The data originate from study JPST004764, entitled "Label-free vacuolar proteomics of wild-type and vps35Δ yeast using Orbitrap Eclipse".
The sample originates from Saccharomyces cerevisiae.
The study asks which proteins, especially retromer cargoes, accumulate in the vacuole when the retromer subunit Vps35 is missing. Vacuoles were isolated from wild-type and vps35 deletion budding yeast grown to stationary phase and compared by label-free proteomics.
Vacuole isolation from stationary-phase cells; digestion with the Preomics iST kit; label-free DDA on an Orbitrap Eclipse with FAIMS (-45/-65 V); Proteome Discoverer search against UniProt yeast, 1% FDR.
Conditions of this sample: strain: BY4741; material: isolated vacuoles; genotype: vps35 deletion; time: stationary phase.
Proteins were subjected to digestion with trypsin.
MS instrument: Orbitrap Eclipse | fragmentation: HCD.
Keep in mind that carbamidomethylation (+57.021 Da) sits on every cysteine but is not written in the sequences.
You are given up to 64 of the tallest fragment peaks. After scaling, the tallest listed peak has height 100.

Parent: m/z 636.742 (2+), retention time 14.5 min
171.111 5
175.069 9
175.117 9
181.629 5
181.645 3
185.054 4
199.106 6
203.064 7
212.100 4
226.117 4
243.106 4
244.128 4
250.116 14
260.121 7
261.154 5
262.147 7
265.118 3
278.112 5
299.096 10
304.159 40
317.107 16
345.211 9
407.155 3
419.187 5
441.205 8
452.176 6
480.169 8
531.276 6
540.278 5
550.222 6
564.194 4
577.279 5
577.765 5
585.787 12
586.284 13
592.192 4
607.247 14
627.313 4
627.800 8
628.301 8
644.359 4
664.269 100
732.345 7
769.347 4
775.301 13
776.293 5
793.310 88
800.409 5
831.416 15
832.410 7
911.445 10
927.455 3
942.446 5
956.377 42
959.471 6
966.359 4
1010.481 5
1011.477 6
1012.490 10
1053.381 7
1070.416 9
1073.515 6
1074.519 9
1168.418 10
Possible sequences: {"DSNYEGGMDER": "99%"}
Chemical formula: C49H73N15O23S | Calculated monoisotopic mass: 1271.4724 Da | Protein: Probable dolichyl-phosphate-mannose--protein mannosyltransferase 7 (PMT7, Q06644) | Residues: 402-412 | Species: Saccharomyces cerevisiae
Interpreted peaks: [(175.069, "a2"), (175.117, "y1"), (185.054, "b2-H2O"), (203.064, "b2"), (250.116, "internal NY-CO"), (278.112, "internal NY"), (299.096, "b3-H2O"), (304.159, "y2"), (317.107, "b3"), (407.155, "internal NYE"), (419.187, "y3"), (452.176, "a4"), (480.169, "b4"), (550.222, "y4"), (592.192, "b5-NH3"), (607.247, "y5"), (664.269, "y6"), (775.301, "y7-H2O"), (776.293, "y7-NH3"), (793.310, "y7"), (956.377, "y8"), (1053.381, "y9-NH3"), (1070.416, "y9")]